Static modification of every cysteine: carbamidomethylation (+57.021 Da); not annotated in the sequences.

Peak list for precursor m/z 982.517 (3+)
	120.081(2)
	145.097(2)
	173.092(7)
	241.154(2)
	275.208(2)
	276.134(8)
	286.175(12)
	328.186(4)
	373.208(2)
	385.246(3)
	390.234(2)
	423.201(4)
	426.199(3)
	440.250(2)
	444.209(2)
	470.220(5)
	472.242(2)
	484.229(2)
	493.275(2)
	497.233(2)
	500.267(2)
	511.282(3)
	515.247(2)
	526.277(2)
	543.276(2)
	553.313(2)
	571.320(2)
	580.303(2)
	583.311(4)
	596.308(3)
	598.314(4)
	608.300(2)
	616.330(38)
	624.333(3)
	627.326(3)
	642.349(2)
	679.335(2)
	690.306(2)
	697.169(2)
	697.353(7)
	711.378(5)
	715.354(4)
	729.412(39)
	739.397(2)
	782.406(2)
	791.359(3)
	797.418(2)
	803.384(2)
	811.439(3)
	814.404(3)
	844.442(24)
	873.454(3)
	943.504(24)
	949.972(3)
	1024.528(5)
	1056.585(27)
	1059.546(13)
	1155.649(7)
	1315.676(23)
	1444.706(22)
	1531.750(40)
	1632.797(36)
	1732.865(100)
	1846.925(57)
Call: TALVDAASVASLITTSECVIVDLPEDKK
Confidence: firm
Modifications: only the fixed ones
Theoretical neutral mass: 2944.5315 Da
Share of listed intensity explained: 63%
Bonds covered: 19 of 27
Protein: Uncharacterized protein (PPAR00522_LOCUS16355, A0A7S0YJP8)
Observed mass: 2944.529 Da
Stretches of unproven order: T1-A2, S8-V9, A10-L12, I13-T14, S16-E17, P24-E25
Peak identities: 1846.925 (y16), 1531.750 (y13), 729.412 (y6), 616.330 (y5), 1632.797 (y14), 1056.585 (y9), 943.504 (y8), 844.442 (y7), 1315.676 (y11), 1059.546 (y19²⁺), 286.175 (b3), 1155.649 (y10), 173.092 (b2), 470.220 (internal PEDK), 711.378 (b8-H2O), 598.314 (y5-H2O), 328.186 (internal LVD), 624.333 (b7-H2O), 385.246 (b4), 571.320 (b6), 390.234 (y3), 500.267 (b5), 275.208 (y2), 145.097 (a2), 642.349 (b7), 373.208 (y3-NH3)

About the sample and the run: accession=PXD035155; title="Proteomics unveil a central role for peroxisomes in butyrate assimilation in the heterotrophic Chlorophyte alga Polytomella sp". Sample: Polytomella sp. SAG 198.80. Sample details: strain: SAG 198.80; material: cells; medium: HAP medium with acetate (1 gC/L); time: exponential growth phase. The protease here was trypsin. MS instrument: Q Exactive HF.